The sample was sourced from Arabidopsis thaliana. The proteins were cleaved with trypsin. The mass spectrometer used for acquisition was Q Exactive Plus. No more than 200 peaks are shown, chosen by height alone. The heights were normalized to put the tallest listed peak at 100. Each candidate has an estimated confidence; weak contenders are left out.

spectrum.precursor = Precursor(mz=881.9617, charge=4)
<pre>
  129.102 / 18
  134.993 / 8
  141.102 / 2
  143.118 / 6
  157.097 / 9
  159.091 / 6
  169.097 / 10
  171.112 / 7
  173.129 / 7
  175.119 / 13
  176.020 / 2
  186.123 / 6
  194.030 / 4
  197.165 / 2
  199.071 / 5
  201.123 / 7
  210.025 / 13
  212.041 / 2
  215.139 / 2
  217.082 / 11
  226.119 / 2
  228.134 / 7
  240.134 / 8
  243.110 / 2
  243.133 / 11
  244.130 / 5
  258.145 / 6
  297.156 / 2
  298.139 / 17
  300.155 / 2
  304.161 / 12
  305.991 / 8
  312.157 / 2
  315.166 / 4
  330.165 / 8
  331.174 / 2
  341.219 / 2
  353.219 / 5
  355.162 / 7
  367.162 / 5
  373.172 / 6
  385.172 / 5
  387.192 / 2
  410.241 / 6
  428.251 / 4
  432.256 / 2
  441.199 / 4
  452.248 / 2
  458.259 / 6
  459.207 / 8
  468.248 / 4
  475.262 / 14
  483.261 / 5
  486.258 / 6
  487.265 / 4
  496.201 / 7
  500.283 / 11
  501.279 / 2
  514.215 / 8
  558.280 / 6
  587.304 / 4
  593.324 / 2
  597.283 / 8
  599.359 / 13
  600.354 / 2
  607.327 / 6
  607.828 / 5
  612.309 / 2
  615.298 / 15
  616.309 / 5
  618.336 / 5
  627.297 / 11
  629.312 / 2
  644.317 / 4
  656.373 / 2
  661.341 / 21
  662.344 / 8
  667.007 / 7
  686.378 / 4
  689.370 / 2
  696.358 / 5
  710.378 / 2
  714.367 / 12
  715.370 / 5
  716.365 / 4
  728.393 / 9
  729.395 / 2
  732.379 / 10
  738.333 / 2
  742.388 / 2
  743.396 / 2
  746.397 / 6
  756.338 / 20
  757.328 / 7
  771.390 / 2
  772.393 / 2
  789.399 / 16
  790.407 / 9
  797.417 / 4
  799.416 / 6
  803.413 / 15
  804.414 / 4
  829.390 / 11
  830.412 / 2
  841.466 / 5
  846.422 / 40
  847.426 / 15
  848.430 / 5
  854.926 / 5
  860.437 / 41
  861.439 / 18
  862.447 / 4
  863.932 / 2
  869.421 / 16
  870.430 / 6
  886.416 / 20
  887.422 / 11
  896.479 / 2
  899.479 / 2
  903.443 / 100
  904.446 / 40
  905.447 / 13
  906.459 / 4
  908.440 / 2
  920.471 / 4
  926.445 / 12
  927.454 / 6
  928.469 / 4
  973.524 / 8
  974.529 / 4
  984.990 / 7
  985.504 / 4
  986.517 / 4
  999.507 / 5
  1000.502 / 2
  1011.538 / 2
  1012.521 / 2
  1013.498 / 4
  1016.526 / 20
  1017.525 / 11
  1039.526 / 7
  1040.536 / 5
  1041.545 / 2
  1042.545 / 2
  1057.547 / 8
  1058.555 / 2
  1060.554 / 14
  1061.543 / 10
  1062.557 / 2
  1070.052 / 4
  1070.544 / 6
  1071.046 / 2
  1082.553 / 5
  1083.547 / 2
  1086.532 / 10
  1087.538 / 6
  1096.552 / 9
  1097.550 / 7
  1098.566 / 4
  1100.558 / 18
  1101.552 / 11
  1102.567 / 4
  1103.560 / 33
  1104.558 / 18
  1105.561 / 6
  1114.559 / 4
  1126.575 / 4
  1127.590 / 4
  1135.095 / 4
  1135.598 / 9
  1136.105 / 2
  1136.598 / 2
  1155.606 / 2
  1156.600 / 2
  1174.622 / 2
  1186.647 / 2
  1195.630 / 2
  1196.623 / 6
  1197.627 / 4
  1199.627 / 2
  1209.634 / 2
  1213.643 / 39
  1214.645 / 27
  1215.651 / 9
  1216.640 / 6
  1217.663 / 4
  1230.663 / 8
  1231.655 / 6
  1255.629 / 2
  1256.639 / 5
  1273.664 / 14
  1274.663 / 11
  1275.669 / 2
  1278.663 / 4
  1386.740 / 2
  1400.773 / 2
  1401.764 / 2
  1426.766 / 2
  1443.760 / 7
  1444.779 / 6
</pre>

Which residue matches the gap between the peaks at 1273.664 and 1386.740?
The spacing of 113.076 matches leucine or isoleucine (L/I), whose residue mass is 113.084.

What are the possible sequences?
GVSELEVGKSNLPAESELELGLGLSLGGGAWK(+43.01)ER - 90%

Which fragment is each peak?
- 129.102: a2
- 141.102: int PA-CO
- 143.118: int LG-CO
- 157.097: b2
- 159.091: y3^3+
- 169.097: int PA
- 171.112: int LG
- 173.129: int LS-CO
- 175.119: y1
- 186.123: int GK
- 199.071: int SE-H2O
- 201.123: int LS
- 215.139: int EL-CO
- 217.082: int SE
- 226.119: b3-H2O
- 228.134: int NL
- 240.134: int GLS-H2O
- 243.110: int GGGA
- 243.133: int EL
- 244.130: b3
- 258.145: int GLS
- 297.156: int SNL-H2O
- 298.139: int PAE
- 300.155: int ELG
- 304.161: y2
- 312.157: int SEL-H2O
- 315.166: int SNL
- 330.165: int SEL
- 331.174: y4^2+
- 341.219: int LGLG
- 355.162: b4-H2O
- 373.172: b4
- 385.172: int PAES
- 458.259: a5
- 459.207: int SELE
- 468.248: b5-H2O
- 475.262: y3
- 486.258: b5
- 514.215: int PAESE
- 587.304: a6
- 597.283: b6-H2O
- 607.327: b12^2+
- 607.828: b12^2+ isotope
- 615.298: b6
- 627.297: int PAESEL
- 644.317: y4-NH3
- 661.341: y4
- 662.344: y4 isotope
- 696.358: b7-H2O
- 714.367: b7
- 715.370: b7 isotope
- 732.379: y5
- 743.396: a8
- 771.390: b8
- 789.399: y6
- 790.407: y6 isotope
- 829.390: y7-NH3
- 846.422: y7
- 847.426: y7 isotope
- 848.430: y7 2nd isotope
- 854.926: b17-H2O^2+
- 863.932: b17^2+
- 886.416: y8-NH3
- 887.422: y8-NH3 isotope
- 899.479: b9
- 903.443: y8
- 904.446: y8 isotope
- 905.447: y8 2nd isotope
- 920.471: b18^2+
- 984.990: b19^2+
- 986.517: b10
- 999.507: y9-NH3
- 1000.502: y9-NH3 isotope
- 1016.526: y9
- 1017.525: y9 isotope
- 1070.052: b21^2+
- 1070.544: b21^2+ isotope
- 1071.046: b21^2+ 2nd isotope
- 1082.553: b11-H2O
- 1083.547: b11-H2O isotope
- 1086.532: y10-NH3
- 1087.538: y10-NH3 isotope
- 1100.558: b11
- 1101.552: b11 isotope
- 1103.560: y10
- 1104.558: y10 isotope
- 1105.561: y10 2nd isotope
- 1156.600: y22^2+
- 1195.630: b12-H2O
- 1196.623: b12-NH3
- 1197.627: b12-NH3 isotope
- 1199.627: y11-NH3
- 1213.643: b12
- 1214.645: b12 isotope
- 1215.651: b12 2nd isotope
- 1216.640: y11
- 1256.639: y12-NH3
- 1273.664: y12
- 1274.663: y12 isotope
- 1275.669: y12 2nd isotope
- 1386.740: y13
- 1443.760: y14

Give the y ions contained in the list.
y1, y2, y3, y4, y5, y6, y7, y8, y9, y10, y11, y12, y13, y14 and y22.

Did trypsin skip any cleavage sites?
1, after K9.

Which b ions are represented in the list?
b2, b3, b4, b5, b6, b7, b8, b9, b10, b11, b12, b17, b18, b19 and b21.